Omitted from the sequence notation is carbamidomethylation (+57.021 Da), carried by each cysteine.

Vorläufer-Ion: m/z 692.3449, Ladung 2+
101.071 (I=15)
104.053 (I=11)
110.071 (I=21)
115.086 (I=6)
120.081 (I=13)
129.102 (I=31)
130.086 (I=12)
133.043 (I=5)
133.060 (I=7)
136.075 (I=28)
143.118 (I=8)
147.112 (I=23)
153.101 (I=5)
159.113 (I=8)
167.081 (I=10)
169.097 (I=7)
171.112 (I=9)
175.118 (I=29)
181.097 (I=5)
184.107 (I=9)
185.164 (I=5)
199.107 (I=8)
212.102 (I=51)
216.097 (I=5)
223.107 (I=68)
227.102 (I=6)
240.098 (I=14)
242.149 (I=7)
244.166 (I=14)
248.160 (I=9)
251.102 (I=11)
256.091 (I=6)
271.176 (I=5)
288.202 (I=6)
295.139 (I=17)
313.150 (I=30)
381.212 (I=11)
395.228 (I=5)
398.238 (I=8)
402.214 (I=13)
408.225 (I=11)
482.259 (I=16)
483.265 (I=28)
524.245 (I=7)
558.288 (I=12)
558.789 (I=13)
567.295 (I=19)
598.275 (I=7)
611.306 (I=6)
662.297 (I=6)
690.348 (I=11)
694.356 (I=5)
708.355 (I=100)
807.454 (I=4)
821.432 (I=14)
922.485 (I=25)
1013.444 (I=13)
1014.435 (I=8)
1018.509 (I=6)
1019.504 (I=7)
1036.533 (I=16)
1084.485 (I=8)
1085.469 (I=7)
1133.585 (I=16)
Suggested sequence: SYPNTLPESFTK, 0.99
Mods: none | Monoisotopic mass: 1382.6718 Da | Backbone bonds with an ion: 10 of 11 | From protein: Negative elongation factor B (NELFB, Q8WX92) | Position in protein: 402-413 | Organism: Homo sapiens | Measured neutral mass: 1382.675 Da | Residues whose order the peaks leave open: S1-Y2
What each peak is:
120.08: Imm-F
129.10: y1-H2O
130.09: y1-NH3
136.08: Imm-Y
147.11: y1
184.11: internal PN-CO
199.11: internal PE-CO
212.10: internal PN
216.10: internal NT
223.11: a2
227.10: internal PE
248.16: y2
251.10: b2
295.14: internal PNT-H2O
313.15: internal PNT
395.23: y3
402.21: y7-H2O^2
482.26: y4
558.29: y10-H2O^2
558.79: y10-H2O^2 M+1
567.30: y10^2
611.31: y5
690.35: y6-H2O
708.36: y6
821.43: y7
922.49: y8
1018.51: y9-H2O
1019.50: y9-NH3
1036.53: y9
1133.59: y10

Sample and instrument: The sample was taken from Homo sapiens. Sample conditions: run type: fraction series; strain: HCCLM3; material: cells; health: hepatocellular carcinoma; method: Q Exactive, data-dependent LC-MS/MS. Fragmentation = HCD.